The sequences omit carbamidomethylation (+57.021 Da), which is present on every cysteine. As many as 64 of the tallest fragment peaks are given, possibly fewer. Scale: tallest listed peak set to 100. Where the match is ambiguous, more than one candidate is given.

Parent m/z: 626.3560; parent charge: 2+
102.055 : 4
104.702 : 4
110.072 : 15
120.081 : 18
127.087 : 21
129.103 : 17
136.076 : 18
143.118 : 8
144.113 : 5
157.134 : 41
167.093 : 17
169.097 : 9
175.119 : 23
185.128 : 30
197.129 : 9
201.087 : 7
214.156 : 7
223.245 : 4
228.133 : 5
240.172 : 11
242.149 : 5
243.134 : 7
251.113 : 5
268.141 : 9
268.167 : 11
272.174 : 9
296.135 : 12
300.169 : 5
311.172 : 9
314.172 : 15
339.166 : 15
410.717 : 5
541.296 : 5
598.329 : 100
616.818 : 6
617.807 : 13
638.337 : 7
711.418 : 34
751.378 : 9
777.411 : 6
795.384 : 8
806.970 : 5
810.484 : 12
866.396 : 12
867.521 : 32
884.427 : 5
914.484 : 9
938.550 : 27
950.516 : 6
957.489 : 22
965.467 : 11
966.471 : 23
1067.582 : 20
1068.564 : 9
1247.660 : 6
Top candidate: AIEAGVLPAGTPR (prob. 99%)
PTMs: none | Precursor mass error: -0.7 ppm | Intensity explained: 50% | Cleavages seen: 8 of 12 | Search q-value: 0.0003
Fragment annotation:
102.055 : 4 <imm. E>
104.702 : 4 <unassigned>
110.072 : 15 <unassigned>
120.081 : 18 <unassigned>
127.087 : 21 <unassigned>
129.103 : 17 <unassigned>
136.076 : 18 <unassigned>
143.118 : 8 <unassigned>
144.113 : 5 <unassigned>
157.134 : 41 <a2>
167.093 : 17 <unassigned>
169.097 : 9 <int PA>
175.119 : 23 <y1>
185.128 : 30 <b2>
197.129 : 9 <unassigned>
201.087 : 7 <int EA>
214.156 : 7 <unassigned>
223.245 : 4 <unassigned>
228.133 : 5 <int AGV>
240.172 : 11 <unassigned>
242.149 : 5 <unassigned>
243.134 : 7 <int IE>
251.113 : 5 <unassigned>
268.141 : 9 <unassigned>
268.167 : 11 <unassigned>
272.174 : 9 <y2>
296.135 : 12 <unassigned>
300.169 : 5 <unassigned>
311.172 : 9 <unassigned>
314.172 : 15 <b3>
339.166 : 15 <unassigned>
410.717 : 5 <unassigned>
541.296 : 5 <b6>
598.329 : 100 <y6>
616.818 : 6 <unassigned>
617.807 : 13 <unassigned>
638.337 : 7 <unassigned>
711.418 : 34 <y7>
751.378 : 9 <unassigned>
777.411 : 6 <unassigned>
795.384 : 8 <unassigned>
806.970 : 5 <unassigned>
810.484 : 12 <y8>
866.396 : 12 <unassigned>
867.521 : 32 <y9>
884.427 : 5 <unassigned>
914.484 : 9 <unassigned>
938.550 : 27 <y10>
950.516 : 6 <unassigned>
957.489 : 22 <unassigned>
965.467 : 11 <unassigned>
966.471 : 23 <unassigned>
1067.582 : 20 <y11>
1068.564 : 9 <unassigned>
1247.660 : 6 <unassigned>

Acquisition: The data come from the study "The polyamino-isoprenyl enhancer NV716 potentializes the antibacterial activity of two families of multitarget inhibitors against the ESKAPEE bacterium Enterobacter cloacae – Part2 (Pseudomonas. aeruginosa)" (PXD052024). Source species: Pseudomonas aeruginosa BWHPSA046. Sample details: strain: PAO1; material: total cell lysate; extract: streptavidin enrichment of desthiobiotin-clicked proteins. Digestion protease: trypsin. The instrument used was Q Exactive Plus. Where isotope peaks gave a fragment's charge, it was converted to its singly charged m/z.